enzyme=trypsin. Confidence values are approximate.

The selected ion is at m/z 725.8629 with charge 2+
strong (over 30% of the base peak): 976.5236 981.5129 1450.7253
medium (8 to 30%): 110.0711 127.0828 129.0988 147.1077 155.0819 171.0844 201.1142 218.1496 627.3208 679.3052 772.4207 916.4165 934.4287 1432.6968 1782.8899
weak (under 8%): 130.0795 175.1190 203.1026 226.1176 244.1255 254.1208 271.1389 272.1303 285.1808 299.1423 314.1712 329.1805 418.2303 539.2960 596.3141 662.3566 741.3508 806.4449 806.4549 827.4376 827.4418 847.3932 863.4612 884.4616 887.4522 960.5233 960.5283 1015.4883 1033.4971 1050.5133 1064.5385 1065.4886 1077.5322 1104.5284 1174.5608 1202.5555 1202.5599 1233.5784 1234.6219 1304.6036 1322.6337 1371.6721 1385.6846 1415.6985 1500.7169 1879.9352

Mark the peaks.
y2+ 218.1496, y3-H2O+ 329.1805, y4+ 418.2303, b6+ 679.3052, y8+ 772.4207, b8+ 847.3932, y9+ 887.4522, b9-H2O+ 916.4165, b9+ 934.4287, b10-H2O+ 1015.4883, b10+ 1033.4971, y10+ 1050.5133, b11+ 1104.5284, b12+ 1233.5784, b13+ 1304.6036, y13+ 1322.6337, precursor+ 1450.7253

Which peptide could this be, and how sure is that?
KGTNYDPASVAEAK
Probability correct: 99%